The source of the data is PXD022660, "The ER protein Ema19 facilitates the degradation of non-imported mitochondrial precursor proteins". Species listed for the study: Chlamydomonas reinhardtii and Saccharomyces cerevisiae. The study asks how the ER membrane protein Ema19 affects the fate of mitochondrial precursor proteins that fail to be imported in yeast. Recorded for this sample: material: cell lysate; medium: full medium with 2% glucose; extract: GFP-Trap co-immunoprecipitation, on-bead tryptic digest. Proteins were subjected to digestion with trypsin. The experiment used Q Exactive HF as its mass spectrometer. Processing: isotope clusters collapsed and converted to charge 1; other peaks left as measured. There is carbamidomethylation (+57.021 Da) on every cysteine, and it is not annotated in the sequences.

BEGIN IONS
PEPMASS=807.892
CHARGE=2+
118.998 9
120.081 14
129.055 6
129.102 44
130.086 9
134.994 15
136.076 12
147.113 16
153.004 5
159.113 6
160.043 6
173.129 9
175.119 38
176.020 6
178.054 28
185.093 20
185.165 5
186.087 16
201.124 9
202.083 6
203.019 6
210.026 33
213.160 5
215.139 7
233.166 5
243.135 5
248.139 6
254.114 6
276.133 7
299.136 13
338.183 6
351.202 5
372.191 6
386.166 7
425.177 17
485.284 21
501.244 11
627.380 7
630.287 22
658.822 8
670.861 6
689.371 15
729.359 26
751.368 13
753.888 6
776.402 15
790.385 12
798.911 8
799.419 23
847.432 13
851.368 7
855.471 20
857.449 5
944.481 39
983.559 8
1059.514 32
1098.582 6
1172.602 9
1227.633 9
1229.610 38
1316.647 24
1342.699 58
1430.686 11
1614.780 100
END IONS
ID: [Acetyl]-AANSGLDSKVEYYR
Conf.: 0.99
Monoisotopic mass: 1613.7686 Da; Intensity explained: 46%; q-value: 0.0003; Protein match: Steryl acetyl hydrolase 1 (SAY1, P53324); Location: 2-15; Organism: Saccharomyces cerevisiae; Measured neutral mass: 1613.769 Da; Order not fixed by the main ion series: none
Explained peaks: [(136.076, "immonium Y"), (175.119, "y1"), (185.093, "b2"), (299.136, "b3"), (338.183, "y2"), (386.166, "b4"), (425.177, "b5-H2O"), (501.244, "y3"), (630.287, "y4"), (658.822, "y11^2"), (729.359, "y5"), (751.368, "y13^2"), (857.449, "y6"), (944.481, "y7"), (1059.514, "y8"), (1172.602, "y9"), (1229.610, "y10"), (1316.647, "y11"), (1430.686, "y12"), (1614.780, "p")]